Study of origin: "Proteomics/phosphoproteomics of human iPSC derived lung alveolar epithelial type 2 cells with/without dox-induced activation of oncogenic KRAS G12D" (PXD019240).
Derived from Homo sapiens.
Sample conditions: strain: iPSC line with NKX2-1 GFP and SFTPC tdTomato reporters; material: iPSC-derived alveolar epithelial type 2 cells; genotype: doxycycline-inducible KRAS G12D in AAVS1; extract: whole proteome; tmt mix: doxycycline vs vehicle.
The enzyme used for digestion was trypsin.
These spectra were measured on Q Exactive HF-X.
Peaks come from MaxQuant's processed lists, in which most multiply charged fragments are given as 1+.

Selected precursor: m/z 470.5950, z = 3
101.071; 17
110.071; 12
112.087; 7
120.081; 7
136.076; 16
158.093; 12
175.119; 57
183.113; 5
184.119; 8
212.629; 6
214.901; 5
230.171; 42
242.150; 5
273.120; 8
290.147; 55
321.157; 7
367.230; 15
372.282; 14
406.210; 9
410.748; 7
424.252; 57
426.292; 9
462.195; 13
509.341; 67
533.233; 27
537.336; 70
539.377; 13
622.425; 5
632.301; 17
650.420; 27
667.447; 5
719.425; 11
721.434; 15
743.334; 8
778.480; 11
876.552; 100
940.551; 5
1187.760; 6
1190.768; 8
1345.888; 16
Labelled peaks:
* 175.12 = y1 +R
* 290.15 = y2 +D
* 462.20 = y4 +GD
* 533.23 = y5 +A
* 632.30 = y6 +V
* 367.23 = b1 +[TMT6plex]-H
* 184.12 = b1++
* 424.25 = b2 +G
* 212.63 = b2++
* 537.34 = b3 +I
* 650.42 = b4 +L
* 778.48 = b5 +Q
* 158.09 = y1-NH3
* 273.12 = y2-NH3
* 743.33 = y7-NH3
* 509.34 = a3
* 622.43 = a4
* 242.15 = int. LQ
* 101.07 = imm Q
* 110.07 = imm H
* 112.09 = imm R-NH3
* 230.17 = cleaved tag
Rank 1: [TMT6plex]-HGILQVAGDDR
Assignment confidence: 0.99
Elemental formula: C57[13C]4H101N18[15N]O19
Monoisotopic mass: 1408.7626 Da
Mass error: +0.4 ppm
Intensity explained: 68%
Bond coverage: 9 of 10
Organism: Homo sapiens
Measured neutral mass: 1408.763 Da